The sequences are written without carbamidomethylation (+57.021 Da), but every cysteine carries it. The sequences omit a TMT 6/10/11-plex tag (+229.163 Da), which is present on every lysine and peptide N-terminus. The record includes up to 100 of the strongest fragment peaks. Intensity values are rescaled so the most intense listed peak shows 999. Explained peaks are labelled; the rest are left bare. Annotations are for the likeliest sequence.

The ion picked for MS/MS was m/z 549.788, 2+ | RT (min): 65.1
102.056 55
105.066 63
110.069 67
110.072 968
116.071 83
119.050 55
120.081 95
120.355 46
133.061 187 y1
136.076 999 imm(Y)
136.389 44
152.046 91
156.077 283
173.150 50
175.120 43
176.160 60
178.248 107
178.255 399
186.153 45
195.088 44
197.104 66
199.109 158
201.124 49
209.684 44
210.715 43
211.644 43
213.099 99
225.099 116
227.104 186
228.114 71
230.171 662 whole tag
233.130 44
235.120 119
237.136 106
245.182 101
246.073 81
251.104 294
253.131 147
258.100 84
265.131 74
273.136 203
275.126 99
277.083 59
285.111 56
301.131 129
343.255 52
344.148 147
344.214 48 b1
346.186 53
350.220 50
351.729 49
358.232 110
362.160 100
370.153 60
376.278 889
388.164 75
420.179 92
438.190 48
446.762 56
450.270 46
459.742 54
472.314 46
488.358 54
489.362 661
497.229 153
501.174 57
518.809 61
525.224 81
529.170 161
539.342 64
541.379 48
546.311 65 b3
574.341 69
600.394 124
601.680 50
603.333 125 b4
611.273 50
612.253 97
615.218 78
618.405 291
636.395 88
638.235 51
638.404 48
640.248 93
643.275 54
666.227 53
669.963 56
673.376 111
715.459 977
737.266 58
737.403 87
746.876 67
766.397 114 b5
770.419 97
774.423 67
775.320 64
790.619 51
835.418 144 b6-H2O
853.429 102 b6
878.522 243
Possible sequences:
* NTTGYSIN (65%)
* another sequence or form (35%)

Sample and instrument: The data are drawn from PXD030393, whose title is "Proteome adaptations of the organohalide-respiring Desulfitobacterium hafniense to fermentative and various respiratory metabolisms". Biological source: Desulfitobacterium hafniense DCB-2. Sample details: strain: DCB-2; material: cells; extract: OFF-Gel peptide fraction; fraction: 04. The protein sample was treated with trypsin for digestion. Measured on Orbitrap Fusion Lumos (HCD).